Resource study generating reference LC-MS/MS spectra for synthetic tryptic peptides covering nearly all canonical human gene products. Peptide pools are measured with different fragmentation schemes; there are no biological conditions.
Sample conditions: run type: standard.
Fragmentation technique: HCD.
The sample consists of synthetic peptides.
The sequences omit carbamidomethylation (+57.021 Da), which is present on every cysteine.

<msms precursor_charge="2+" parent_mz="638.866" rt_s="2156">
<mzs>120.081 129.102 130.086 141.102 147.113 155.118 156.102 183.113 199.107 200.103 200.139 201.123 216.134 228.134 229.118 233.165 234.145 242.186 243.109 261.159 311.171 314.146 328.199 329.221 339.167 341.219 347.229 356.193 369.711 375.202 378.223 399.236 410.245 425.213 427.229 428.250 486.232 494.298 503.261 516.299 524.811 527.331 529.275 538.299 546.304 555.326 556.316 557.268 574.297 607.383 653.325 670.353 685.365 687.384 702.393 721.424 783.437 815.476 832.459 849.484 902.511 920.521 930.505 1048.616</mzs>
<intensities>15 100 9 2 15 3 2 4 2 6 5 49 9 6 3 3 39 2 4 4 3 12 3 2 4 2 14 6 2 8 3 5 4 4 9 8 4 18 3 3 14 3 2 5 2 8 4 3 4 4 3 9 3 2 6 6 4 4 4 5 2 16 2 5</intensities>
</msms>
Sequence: DIKAQNIFLSK
Confidence in the match: 99%
Mods: none; Chemical formula: C58H97N15O17; Theoretical neutral mass: 1275.7187 Da; Share of listed intensity explained: 84%; Neutral mass: 1275.717 Da; Order not fixed by the main ion series: D1-I2
Assigned peaks:
immonium F: 120.081
y1-H2O: 129.102
y1-NH3: 130.086
y1: 147.113
internal AQ: 200.103
internal KA: 200.139
a2: 201.123
y2-H2O: 216.134
internal NI: 228.134
b2: 229.118
internal IF-CO: 233.165
y2: 234.145
internal IK: 242.186
internal QN: 243.109
internal IF: 261.159
internal AQN: 314.146
internal KAQ: 328.199
a3: 329.221
y3: 347.229
internal QNI: 356.193
internal NIF: 375.202
internal AQNI: 427.229
b4: 428.250
y4: 494.298
internal QNIF: 503.261
y9-NH3(2+): 516.299
y9(2+): 524.811
b5-H2O: 538.299
y5: 607.383
b6-NH3: 653.325
b6: 670.353
y6: 721.424
b7: 783.437
y7-NH3: 832.459
y7: 849.484
y8-H2O: 902.511
y8: 920.521
b8: 930.505
y9: 1048.616